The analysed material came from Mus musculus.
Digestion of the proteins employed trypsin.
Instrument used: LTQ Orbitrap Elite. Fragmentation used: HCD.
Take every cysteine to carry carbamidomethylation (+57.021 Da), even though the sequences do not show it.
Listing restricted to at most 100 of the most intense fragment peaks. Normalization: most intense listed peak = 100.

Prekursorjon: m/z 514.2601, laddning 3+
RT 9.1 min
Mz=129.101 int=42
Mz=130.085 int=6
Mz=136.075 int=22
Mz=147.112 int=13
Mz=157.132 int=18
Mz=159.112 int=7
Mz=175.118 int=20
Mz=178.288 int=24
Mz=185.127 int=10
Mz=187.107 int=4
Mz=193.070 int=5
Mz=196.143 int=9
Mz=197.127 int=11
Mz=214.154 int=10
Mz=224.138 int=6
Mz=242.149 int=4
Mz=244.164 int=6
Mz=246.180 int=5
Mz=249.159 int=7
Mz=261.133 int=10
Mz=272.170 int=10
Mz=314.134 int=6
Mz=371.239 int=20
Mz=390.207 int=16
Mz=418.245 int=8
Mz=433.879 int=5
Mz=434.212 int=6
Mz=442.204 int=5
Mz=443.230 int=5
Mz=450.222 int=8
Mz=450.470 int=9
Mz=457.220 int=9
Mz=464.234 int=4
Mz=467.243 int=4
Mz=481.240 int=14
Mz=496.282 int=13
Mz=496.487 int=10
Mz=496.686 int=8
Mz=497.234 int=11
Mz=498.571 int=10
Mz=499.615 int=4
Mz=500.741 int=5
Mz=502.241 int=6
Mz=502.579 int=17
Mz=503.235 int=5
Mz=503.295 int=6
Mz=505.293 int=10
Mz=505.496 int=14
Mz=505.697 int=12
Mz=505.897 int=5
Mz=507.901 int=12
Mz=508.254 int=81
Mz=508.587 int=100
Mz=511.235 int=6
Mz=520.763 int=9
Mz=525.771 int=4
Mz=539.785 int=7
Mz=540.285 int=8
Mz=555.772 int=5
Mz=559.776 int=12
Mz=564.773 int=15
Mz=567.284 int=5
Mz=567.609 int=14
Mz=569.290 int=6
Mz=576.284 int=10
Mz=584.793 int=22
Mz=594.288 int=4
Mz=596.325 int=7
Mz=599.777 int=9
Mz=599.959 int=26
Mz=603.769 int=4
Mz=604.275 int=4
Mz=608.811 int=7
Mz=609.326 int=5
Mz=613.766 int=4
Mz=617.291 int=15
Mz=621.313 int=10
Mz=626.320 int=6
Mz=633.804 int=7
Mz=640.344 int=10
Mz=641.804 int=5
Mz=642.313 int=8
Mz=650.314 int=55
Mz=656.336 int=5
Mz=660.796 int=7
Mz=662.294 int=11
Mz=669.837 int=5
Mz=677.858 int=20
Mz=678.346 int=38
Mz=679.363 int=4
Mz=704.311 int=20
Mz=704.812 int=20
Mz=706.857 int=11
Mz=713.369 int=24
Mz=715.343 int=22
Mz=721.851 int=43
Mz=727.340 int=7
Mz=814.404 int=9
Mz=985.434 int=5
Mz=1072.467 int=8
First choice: QLMQERDHLSQR [99%]
Modified residues: none
Formula: C62H105N23O21S
Calculated monoisotopic mass: 1539.7576 Da
Mass error: +0.6 ppm
From protein: FYVE and coiled-coil domain-containing protein 1 (Fyco1, Q8VDC1)
Residues: 529-540
Marked peaks:
- 175.118: y(1)
- 390.207: y(3)
- 503.295: y(4)
- 640.344: y(5)
- 520.763: y(8)^2
- 584.793: y(9)^2
- 650.314: y(10)^2
- 433.879: y(10)^3
- 706.857: y(11)^2
- 242.149: b(2)
- 576.284: b(9)^2
- 641.804: y(10)-NH3^2
- 224.138: b(2)-H2O
- 442.204: b(7)-H2O^2
- 511.235: b(8)-NH3^2
- 567.284: b(9)-H2O^2
- 214.154: a(2)
- 508.254: precursor-H2O^3
- 508.587: precursor-NH3^3
- 434.212: y(10)^3 iso1